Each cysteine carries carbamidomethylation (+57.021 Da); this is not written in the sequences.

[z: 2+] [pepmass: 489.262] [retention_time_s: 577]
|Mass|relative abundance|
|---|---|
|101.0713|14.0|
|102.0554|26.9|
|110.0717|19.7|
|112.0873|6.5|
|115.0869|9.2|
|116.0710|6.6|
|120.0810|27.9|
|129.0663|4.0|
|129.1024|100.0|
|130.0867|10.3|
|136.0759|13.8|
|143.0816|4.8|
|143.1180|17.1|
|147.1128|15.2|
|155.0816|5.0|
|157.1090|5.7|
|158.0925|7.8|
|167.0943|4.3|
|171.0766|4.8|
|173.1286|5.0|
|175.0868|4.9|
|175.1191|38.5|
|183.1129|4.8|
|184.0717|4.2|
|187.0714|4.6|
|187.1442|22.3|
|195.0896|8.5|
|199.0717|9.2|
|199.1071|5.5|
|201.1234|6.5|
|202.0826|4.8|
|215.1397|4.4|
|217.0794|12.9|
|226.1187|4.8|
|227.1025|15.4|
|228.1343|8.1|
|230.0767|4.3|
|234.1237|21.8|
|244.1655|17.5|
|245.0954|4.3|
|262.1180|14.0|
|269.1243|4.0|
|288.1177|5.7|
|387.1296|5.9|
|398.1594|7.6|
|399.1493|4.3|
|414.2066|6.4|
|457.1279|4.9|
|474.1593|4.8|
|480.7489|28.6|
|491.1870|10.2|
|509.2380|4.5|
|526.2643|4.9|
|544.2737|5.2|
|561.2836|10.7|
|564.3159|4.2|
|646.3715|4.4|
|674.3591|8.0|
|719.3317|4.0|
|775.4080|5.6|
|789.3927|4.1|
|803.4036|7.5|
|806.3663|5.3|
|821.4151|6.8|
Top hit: RQEFLER
Match probability: 95%
Modifications: none | Elemental formula: C42H68N14O13 | Calculated monoisotopic mass: 976.5090 Da | Explained intensity: 30% | Cleavages seen: 5 of 6 | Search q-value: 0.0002 | Neutral mass: 976.509 Da | Peptide ends: one end was not made by the enzyme
Ion assignments:
* 175.1191 = y1+
* 564.3159 = y4+
* 821.4151 = y6+
* 414.2066 = b3+
* 561.2836 = b4+
* 674.3591 = b5+
* 803.4036 = b6+
* 157.1090 = y1-H2O+
* 158.0925 = y1-NH3+
* 646.3715 = a5+
* 775.4080 = a6+
* 480.7489 = prec-NH3++
* 101.0713 = imm Q
* 102.0554 = imm E
* 112.0873 = imm R-NH3
* 120.0810 = imm F

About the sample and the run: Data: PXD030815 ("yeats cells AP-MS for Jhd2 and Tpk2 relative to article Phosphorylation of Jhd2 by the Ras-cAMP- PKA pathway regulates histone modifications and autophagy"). Derived from Saccharomyces cerevisiae. Proteins were cut into peptides with trypsin. How were the spectra acquired? On Q Exactive HF, using HCD.